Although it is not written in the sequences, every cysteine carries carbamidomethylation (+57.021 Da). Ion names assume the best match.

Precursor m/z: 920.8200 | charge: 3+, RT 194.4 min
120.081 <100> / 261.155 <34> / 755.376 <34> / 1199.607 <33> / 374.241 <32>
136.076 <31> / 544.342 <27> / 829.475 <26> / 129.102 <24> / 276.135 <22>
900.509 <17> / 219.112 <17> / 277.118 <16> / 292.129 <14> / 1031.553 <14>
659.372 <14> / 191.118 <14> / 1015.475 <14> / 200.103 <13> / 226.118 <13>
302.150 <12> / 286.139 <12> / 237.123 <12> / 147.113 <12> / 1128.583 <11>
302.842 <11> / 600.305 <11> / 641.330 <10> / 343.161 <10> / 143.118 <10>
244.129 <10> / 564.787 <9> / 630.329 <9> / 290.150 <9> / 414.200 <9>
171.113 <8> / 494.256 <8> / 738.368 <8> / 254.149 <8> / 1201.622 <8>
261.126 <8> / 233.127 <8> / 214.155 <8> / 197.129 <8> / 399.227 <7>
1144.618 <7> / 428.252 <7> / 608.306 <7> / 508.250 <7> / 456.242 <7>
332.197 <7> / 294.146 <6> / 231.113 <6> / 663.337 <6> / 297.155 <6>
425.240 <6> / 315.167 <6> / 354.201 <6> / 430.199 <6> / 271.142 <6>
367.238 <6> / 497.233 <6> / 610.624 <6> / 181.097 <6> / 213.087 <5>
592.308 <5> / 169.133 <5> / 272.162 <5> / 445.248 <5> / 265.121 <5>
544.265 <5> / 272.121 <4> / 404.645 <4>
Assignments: 147.11: y1+ | 261.16: y2+ | 374.24: y3+ | 544.34: y5+ | 659.37: y6+ | 829.48: y8+ | 900.51: y9+ | 1031.55: y10+ | 1144.62: y11+ | 641.33: b6+ | 755.38: b7+ | 1015.48: b9+ | 1128.58: b10+ | 1199.61: b11+ | 129.10: y1-H2O+ | 244.13: y2-NH3+ | 143.12: internal GL-CO | 171.11: internal GL | 191.12: internal AF-CO | 200.10: internal AQ | 213.09: internal PD | 219.11: internal AF | 271.14: internal AAQ | 286.14: internal GLD | 290.15: internal AFA | 332.20: internal LAF | 343.16: internal GLDG | 494.26: internal PDPLA | 592.31: internal PYLAF | 608.31: internal PDPLAN | 120.08: imm(F) | 136.08: imm(Y)
Top hit: FPDPLANPYLAFAAQLMAGLDGIINK
Assignment confidence: 0.99
Modifications: none
Molecular formula: C129H198N30O35S
Share of listed intensity explained: 64%
Bond coverage: 14 of 25
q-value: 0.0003
Protein match: Glutamine synthetase (glnA, B4EZI4)
Species: Proteus mirabilis
Precursor neutral mass: 2759.438 Da
Order not fixed by the main ion series: F1-A6, P8-Y9, F12-Q15, G19-L20, G22-I23

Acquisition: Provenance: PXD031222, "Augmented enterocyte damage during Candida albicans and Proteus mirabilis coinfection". Organisms in this study: Candida albicans and Proteus mirabilis HI4320. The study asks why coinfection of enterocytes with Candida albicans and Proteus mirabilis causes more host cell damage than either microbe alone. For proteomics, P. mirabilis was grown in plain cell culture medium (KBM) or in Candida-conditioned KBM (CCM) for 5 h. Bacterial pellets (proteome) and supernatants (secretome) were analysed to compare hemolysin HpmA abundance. Recorded for this sample: strain: HI4320; medium: KBM cell culture medium; treatment: none (unconditioned medium); time: 5 h. Digestion: trypsin. Instrument of acquisition: Q Exactive HF.